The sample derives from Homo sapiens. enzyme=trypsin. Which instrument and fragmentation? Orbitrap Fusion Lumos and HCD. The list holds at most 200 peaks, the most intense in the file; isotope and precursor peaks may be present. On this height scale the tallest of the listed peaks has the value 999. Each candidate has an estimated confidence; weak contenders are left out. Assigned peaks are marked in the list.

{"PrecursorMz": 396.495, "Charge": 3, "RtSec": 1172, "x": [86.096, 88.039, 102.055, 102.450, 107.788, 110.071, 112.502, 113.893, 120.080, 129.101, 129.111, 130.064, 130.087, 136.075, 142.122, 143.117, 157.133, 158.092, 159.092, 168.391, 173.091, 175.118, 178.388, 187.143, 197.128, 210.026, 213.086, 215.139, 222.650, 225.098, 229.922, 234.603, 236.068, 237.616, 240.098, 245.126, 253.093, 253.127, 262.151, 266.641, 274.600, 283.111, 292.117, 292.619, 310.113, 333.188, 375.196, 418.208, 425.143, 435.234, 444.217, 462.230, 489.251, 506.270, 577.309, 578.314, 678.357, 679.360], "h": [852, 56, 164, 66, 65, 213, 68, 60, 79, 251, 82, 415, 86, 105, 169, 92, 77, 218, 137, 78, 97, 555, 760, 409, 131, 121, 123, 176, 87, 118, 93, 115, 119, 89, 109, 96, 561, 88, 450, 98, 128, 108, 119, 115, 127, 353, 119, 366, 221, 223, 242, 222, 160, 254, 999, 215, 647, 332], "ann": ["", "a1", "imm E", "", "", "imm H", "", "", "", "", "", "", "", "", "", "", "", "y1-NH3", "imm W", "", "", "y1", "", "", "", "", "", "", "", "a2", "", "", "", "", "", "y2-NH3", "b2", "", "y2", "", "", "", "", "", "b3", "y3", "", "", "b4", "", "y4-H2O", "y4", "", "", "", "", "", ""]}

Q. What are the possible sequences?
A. DHGDWDEASR 0.99

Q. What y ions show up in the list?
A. y1, y2, y3 and y4.